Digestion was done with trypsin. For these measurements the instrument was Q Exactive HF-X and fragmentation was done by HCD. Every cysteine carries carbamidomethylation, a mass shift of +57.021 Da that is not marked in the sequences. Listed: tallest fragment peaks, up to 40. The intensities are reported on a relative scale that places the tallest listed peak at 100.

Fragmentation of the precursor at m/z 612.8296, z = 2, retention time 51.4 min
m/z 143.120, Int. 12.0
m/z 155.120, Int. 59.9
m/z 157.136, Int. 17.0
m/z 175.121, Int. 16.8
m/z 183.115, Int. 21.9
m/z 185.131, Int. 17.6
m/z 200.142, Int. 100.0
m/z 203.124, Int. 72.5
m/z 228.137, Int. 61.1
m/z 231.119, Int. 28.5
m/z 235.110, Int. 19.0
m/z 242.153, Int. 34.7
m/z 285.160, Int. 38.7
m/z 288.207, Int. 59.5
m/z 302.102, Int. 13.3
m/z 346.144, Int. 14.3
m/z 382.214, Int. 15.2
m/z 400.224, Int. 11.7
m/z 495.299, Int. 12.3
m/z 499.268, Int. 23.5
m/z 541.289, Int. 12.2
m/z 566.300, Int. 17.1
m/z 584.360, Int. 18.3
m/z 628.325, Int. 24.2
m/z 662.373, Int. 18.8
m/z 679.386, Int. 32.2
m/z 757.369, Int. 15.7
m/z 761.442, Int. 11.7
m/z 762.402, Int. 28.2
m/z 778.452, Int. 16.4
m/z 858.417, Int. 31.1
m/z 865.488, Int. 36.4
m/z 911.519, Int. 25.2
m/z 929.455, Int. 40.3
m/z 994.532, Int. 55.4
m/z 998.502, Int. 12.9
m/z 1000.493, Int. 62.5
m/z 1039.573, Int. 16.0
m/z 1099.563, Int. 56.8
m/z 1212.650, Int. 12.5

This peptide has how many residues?
A total of 10 residues.

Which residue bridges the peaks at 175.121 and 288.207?
Here the gap is 113.086, a match for leucine or isoleucine (L/I) with its residue mass of 113.084.

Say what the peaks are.
y1+ +R at 175.121; y2+ +I at 288.207; y4+ +YD at 566.300; y5+ +L at 679.386; y6+ +V at 778.452; y7+ +S at 865.488; y8+ +E at 994.532; b2+ +VM at 231.119; a2+ at 203.124

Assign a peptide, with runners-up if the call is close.
  VMESVLYDIR | 99%
Probably mixed in: NLGIQTIVAATESGHTAR, charge 3, m/z 613.67; its peaks: b2+ at 228.137; b3+ at 285.160; y5+ at 541.289; y6+ at 628.325; y7+ at 757.369; y8+ at 858.417; y9+ at 929.455; y10+ at 1000.493; y11+ at 1099.563; y12+ at 1212.650